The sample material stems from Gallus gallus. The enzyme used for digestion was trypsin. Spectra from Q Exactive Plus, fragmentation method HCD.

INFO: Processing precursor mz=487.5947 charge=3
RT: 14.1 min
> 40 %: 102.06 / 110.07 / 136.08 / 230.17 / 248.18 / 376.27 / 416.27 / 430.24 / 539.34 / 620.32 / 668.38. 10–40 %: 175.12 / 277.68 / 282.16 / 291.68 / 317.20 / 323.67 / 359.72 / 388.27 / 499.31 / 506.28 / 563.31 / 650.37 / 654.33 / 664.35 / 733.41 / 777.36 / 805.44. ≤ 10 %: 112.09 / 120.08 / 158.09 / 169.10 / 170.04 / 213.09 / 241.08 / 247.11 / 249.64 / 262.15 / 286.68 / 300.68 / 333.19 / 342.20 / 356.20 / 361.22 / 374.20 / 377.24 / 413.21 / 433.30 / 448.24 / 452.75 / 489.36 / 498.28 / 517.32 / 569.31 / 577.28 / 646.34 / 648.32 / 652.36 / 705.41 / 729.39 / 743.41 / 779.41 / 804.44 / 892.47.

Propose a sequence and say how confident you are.
  [TMT6plex]-SVM[Oxidation]TEEYK[TMT6plex] (99%)

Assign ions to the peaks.
y1+ (376.27), b2+ (416.27), y2+ (539.34), cleaved tag (230.17), imm(E) (102.06), imm(Y) (136.08), y3+ (668.38), b3+ (563.31), b1+ (317.20), b3-CH4SO+ (499.31), b4+ (664.35), y3-H2O+ (650.37), a2+ (388.27), b4-H2O+ (646.34), b5-CH4SO+ (729.39), y4-H2O+ (779.41)

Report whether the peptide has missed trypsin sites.
Missed sites: 0.